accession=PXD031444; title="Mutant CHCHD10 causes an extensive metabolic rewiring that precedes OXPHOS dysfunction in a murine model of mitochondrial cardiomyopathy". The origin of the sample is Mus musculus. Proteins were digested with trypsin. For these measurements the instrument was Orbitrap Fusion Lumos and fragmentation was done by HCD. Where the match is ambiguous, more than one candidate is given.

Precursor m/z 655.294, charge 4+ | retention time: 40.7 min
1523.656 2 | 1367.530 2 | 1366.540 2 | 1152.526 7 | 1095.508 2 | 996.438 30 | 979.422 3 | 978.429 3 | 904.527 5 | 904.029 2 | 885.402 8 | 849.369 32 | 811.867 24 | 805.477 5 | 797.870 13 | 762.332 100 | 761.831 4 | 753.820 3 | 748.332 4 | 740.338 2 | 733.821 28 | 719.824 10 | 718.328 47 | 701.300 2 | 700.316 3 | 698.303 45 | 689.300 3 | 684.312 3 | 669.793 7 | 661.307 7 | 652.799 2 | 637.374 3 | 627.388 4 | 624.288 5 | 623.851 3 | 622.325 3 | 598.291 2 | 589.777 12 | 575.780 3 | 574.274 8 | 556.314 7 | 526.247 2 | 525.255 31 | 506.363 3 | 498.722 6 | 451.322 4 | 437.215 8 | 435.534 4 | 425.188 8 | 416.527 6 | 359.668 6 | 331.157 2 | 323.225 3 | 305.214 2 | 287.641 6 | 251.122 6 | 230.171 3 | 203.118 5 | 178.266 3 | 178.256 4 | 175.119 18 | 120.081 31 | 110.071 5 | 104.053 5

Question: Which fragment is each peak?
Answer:
- M immonium, 104.05
- H immonium, 110.07
- F immonium, 120.08
- y1, 175.12
- y4²⁺, 287.64
- whole tag, 305.21
- y5²⁺, 331.16
- y6²⁺, 359.67
- y7²⁺, 425.19
- y3, 437.22
- y8²⁺, 498.72
- b6²⁺, 525.26
- y4, 574.27
- b7²⁺, 589.78
- y5, 661.31
- b8²⁺, 669.79
- b9-H2O²⁺, 689.30
- b9²⁺, 698.30
- y6-H2O, 700.32
- y6-NH3, 701.30
- y6, 718.33
- b10²⁺, 733.82
- b11-NH3²⁺, 753.82
- b11²⁺, 762.33
- b12²⁺, 811.87
- y7, 849.37
- b13²⁺, 885.40
- y8-H2O, 978.43
- y8, 996.44
- y9, 1095.51
- y10, 1152.53
- b11, 1523.66

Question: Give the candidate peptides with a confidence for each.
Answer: (+304.21)-REC(+57.02)PSDEC(+57.02)GAGVFMGSHFDR
Probability: 0.99

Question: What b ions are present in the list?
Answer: b6, b7, b8, b9, b10, b11, b12 and b13.